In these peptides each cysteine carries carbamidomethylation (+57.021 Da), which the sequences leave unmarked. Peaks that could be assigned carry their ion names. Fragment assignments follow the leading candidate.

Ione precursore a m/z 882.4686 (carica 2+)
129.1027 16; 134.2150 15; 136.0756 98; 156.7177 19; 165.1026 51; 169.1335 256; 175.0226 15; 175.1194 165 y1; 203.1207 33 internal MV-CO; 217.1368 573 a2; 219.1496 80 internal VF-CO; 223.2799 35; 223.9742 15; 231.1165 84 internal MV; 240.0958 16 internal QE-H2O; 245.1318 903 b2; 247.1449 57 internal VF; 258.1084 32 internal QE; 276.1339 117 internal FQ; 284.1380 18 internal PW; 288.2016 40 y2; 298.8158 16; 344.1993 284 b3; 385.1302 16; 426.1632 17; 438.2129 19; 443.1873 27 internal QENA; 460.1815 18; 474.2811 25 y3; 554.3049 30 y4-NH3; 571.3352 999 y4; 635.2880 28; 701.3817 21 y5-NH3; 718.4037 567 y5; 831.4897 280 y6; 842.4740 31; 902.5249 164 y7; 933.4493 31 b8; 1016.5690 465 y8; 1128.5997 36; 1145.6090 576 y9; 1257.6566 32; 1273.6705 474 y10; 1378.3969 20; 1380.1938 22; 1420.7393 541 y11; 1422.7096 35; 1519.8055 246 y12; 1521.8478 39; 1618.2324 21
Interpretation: IMVFQENALFPWLR - confident
Mods: none | Molecular formula: C85H126N20O19S | Monoisotopic mass: 1762.9229 Da | Precursor error: -0.1 ppm | Matched intensity: 89% | Bonds covered: 12 of 13 | Protein match: ABC uptake transporter, ATP-binding protein (NVIE_025900, A0A060HTU7) | Species: Nitrososphaera viennensis | Precursor neutral mass: 1762.923 Da

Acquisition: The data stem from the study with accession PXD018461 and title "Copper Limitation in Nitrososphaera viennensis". Source organism: Nitrososphaera viennensis EN76. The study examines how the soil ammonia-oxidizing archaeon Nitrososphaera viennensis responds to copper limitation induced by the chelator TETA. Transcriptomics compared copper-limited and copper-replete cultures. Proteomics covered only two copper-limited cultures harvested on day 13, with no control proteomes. Sample conditions: strain: EN76; material: cells; treatment: copper limitation (TETA chelator); time: 13 days; extract: TRIzol protein extract. Digestion enzyme: trypsin. Tandem mass spectra were obtained on Q Exactive Plus. Charge deconvolution was applied to those fragments whose charge was readable.